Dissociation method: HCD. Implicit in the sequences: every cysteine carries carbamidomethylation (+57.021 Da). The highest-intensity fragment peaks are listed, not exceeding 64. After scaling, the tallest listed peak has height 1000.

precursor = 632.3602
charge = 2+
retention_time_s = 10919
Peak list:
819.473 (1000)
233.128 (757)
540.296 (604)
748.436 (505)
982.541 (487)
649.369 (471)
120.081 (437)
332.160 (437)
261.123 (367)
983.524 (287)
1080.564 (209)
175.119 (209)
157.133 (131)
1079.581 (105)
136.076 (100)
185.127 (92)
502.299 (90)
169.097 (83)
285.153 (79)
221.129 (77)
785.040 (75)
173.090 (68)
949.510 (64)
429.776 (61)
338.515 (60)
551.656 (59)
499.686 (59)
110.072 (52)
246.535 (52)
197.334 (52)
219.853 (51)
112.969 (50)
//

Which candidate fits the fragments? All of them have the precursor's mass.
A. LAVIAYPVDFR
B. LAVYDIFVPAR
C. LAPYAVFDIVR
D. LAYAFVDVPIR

Answer: C, LAPYAVFDIVR. A count of matched b and y ions gives 4 for A, 4 for B, 9 for C and 4 for D.

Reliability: 0.99
Fragment annotation: 120.081: imm(F), 136.076: imm(Y), 157.133: a2, 169.097: int AP, 175.119: y1, 185.127: b2, 233.128: int PY-CO, 261.123: int PY, 332.160: int APY, 502.299: y4, 540.296: y9²⁺, 649.369: y5, 748.436: y6, 819.473: y7, 982.541: y8, 1079.581: y9